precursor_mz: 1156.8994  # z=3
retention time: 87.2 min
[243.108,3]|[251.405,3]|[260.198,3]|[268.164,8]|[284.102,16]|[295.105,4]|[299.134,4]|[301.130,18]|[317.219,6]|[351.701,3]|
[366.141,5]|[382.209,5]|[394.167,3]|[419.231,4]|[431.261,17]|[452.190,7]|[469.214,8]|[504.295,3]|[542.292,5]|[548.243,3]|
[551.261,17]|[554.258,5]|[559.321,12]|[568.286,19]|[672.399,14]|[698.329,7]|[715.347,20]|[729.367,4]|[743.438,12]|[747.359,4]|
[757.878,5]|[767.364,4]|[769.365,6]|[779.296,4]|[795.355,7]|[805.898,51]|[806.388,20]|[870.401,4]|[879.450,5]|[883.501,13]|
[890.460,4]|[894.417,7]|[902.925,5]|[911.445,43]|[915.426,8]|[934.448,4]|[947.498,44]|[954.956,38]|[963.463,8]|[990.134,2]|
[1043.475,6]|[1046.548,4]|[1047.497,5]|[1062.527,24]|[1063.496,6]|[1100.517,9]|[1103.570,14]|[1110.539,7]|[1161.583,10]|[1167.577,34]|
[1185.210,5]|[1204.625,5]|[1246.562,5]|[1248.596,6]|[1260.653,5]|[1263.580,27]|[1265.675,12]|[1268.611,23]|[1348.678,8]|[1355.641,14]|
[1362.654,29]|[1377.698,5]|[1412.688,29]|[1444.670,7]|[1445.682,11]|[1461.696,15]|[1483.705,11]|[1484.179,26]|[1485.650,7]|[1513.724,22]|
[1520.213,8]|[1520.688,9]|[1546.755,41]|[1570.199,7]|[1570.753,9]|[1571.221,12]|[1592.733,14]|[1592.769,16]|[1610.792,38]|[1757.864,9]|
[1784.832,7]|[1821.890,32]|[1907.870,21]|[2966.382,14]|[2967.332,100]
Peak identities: y2+ +IK = 260.198, y3+ +G = 317.219, y4+ +N = 431.261, y5+ +Q = 559.321, y6+ +L = 672.399, y7+ +A = 743.438, y8+ +M[Oxidation] = 890.460, y9+ +G = 947.498, y10+ +Y = 1110.539, y11+ +G = 1167.577, y12+ +T = 1268.611, y13+ +S = 1355.641, y14+ +G = 1412.688, y15+ +T = 1513.724, y16+ +P = 1610.792, y16++ = 805.898, y18+ +PN = 1821.890, y18++ = 911.445, y19++ +S = 954.956, y22++ +VVV = 1103.570, y27++ = 1377.698, b2+ +WN = 301.130, b4+ +PA = 469.214, b5+ +V = 568.286, b6+ +F = 715.347, b8+ +AE = 915.426, b9+ +Q = 1043.475, b10+ +G = 1100.517, b11+ +Y = 1263.580, b12+ +V = 1362.654, b13+ +V = 1461.696, y5-NH3+ = 542.292, y9-CH4SO+ = 883.501, y12-CH4SO+ = 1204.625, y14-CH4SO+ = 1348.678, y16-H2O+ = 1592.769, y18-CH4SO++ = 879.450, y18-NH3++ = 902.925, b2-NH3+ = 284.102, b4-NH3+ = 452.190, b5-NH3+ = 551.261, b6-NH3+ = 698.329, b7-NH3+ = 769.365, b11-NH3+ = 1246.562, b13-NH3+ = 1444.670, int. QN = 243.108, int. PAV = 268.164, int. SPN = 299.134, int. NPAV = 382.209, int. GYVV = 419.231, int. PNPTGS = 554.258, b13-NH3+ M+1 = 1445.682
ID: WNPAVFAEQGYVVVSPNPTGSTGYGM[Oxidation]ALQNGIK, secure
PTMs: oxidation on M26 | Calculated monoisotopic mass: 3467.6820 Da | Error: -1.6 ppm | Cleavages seen: 27 of 32 | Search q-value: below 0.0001 | Source protein: Dipeptidyl-peptidase V (SMACR_04565, A0A8S9A5Q7) | Species: Sordaria macrospora | Precursor neutral mass: 3467.676 Da

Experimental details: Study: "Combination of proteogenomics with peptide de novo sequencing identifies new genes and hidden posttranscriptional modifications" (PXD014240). Material from Sordaria macrospora was analysed. Recorded for this sample: strain: R19027 (wild type); genotype: wild type; genome: PRJNA391581; material: mycelium; time: 7 days; medium: BMM liquid medium; method: trypsin digestion, pH 8. The protease here was trypsin.